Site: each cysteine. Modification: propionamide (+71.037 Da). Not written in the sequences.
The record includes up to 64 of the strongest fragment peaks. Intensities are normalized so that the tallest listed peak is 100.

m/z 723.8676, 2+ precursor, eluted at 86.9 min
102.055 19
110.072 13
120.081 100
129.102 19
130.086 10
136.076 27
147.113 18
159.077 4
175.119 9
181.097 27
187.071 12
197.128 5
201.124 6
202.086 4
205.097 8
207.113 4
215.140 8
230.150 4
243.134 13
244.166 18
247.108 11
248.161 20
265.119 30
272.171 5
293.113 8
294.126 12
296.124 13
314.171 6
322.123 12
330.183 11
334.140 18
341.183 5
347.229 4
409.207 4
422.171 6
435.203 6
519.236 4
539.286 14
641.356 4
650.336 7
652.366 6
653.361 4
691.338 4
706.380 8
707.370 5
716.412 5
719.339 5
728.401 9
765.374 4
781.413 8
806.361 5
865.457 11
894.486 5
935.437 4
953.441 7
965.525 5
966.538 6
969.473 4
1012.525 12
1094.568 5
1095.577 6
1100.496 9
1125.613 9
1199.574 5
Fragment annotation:
- 147.113: y1+ +K
- 248.161: y2+ +T
- 347.229: y3+ +V
- 641.356: y5+ +FF
- 728.401: y6+ +S
- 865.457: y7+ +H
- 1012.525: y8+ +F
- 1125.613: y9+ +L
- 650.336: y10++ +C
- 322.123: b2+ +FC
- 435.203: b3+ +L
- 719.339: b5+ +FH
- 806.361: b6+ +S
- 953.441: b7+ +F
- 1100.496: b8+ +F
- 1199.574: b9+ +V
- 129.102: y1-H2O+
- 130.086: y1-NH3+
- 230.150: y2-H2O+
- 935.437: b7-H2O+
- 294.126: a2+
- 691.338: a5+
- 201.124: int VT
- 519.236: int FHSF
- 110.072: H immonium
- 120.081: F immonium
Shortlist:
1) FCLFHSFFVTK | firm
PTMs: only the fixed ones | Precursor mass error: +2.8 ppm | Intensity explained: 47% | Source protein: Myb-binding protein 1A (MYBBP1A, Q9BQG0) | Precursor neutral mass: 1445.721 Da | Residues whose order the peaks leave open: none

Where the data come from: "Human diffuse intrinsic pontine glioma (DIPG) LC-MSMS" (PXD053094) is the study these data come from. Sample source (organism): Homo sapiens. Sample details: material: anti-Flag immunoprecipitate from whole-cell lysate; extract: Flag affinity pull-down, SDS-PAGE gel bands. The digestion used trypsin. Acquisition details: instrument Q Exactive HF, fragmentation HCD.